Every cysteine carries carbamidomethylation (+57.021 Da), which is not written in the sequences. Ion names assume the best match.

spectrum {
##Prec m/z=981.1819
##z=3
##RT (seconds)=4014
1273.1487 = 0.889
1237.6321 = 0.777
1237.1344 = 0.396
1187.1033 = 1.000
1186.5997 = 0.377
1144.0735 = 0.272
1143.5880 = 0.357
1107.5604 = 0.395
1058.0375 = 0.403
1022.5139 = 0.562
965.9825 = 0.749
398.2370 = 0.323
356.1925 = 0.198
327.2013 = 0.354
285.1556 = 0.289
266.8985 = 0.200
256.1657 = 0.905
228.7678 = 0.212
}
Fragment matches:
y(17) 2+ 965.98
y(18) 2+ +L 1022.51
y(19) 2+ +A 1058.04
y(20) 2+ +V 1107.56
y(22) 2+ +SA 1186.60
y(23) 2+ +T 1237.13
b(3) +ALA 256.17
b(4) +A 327.20
b(5) +A 398.24
int AAAA 285.16
y(22) 2+ iso1 1187.10
y(23) 2+ iso1 1237.63
Plausible peptides:
1. ALAAAATSAVALPLAVTEPSLFDDDERAR (0.90)
Mods: none
Elemental formula: C128H209N35O44
Precursor error: +1.6 ppm
Cleavages seen: 9 of 28
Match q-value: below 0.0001
Protein: Uncharacterized protein (CCNA_03357, A0A0H3CD23)
Location: 37-65
Measured neutral mass: 2940.524 Da
Residues whose order the peaks leave open: A1-A3, S8-A9, P13-R29

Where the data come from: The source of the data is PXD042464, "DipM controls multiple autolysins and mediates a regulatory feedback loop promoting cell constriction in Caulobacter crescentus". The specimen is from Caulobacter vibrioides. Experimental condition: strain: NA1000 derivative; material: cells; extract: anti-FLAG co-immunoprecipitation after formaldehyde crosslinking. Enzyme used for proteolysis: trypsin. Recorded with HCD fragmentation (instrument: Q Exactive Plus).